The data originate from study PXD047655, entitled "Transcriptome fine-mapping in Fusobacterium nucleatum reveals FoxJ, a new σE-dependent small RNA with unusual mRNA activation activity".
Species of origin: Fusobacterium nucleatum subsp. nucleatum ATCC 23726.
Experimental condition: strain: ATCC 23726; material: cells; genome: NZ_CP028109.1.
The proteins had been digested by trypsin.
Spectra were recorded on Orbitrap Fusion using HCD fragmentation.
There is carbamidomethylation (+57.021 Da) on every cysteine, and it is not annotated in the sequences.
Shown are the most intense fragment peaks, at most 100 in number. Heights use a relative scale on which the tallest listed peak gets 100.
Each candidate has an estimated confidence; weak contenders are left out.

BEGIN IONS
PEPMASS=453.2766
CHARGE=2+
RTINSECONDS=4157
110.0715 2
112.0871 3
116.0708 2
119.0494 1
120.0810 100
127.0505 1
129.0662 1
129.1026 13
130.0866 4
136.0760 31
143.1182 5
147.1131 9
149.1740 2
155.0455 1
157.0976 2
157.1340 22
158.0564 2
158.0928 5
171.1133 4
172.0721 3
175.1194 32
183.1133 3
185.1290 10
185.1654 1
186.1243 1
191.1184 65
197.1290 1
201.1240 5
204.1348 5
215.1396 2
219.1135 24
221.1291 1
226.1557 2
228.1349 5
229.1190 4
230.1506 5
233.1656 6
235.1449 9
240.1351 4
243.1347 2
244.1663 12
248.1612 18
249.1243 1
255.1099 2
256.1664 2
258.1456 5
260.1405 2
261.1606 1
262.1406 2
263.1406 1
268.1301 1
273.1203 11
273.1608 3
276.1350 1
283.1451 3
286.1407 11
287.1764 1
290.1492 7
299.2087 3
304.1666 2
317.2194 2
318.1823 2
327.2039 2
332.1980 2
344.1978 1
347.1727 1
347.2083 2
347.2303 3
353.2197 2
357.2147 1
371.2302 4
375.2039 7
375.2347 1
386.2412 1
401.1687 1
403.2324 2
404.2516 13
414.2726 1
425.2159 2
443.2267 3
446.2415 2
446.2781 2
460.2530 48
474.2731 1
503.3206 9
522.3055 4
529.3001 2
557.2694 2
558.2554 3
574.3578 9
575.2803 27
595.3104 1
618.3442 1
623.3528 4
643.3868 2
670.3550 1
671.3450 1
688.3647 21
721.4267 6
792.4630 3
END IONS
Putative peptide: LAFAVGVTK (prob. 99%)
Mods: none
Bonds covered: 8 of 8
Organism: Fusobacterium nucleatum
Order not fixed by the main ion series: none
Peak assignments: 120.0810 is immonium F | 129.1026 is y1-H2O | 130.0866 is y1-NH3 | 147.1131 is y1 | 157.1340 is a2 | 185.1290 is b2 | 228.1349 is int(AVG) | 230.1506 is y2-H2O | 240.1351 is int(GVT-H2O) | 248.1612 is y2 | 256.1664 is int(VGV) | 258.1456 is int(GVT) | 290.1492 is int(AFA) | 318.1823 is int(FAV) | 327.2039 is int(AVGV) | 332.1980 is b3 | 347.2303 is y3 | 357.2147 is int(VGVT) | 375.2039 is int(FAVG) | 386.2412 is y4-H2O | 403.2324 is b4 | 404.2516 is y4 | 503.3206 is y5 | 574.3578 is y6 | 721.4267 is y7 | 792.4630 is y8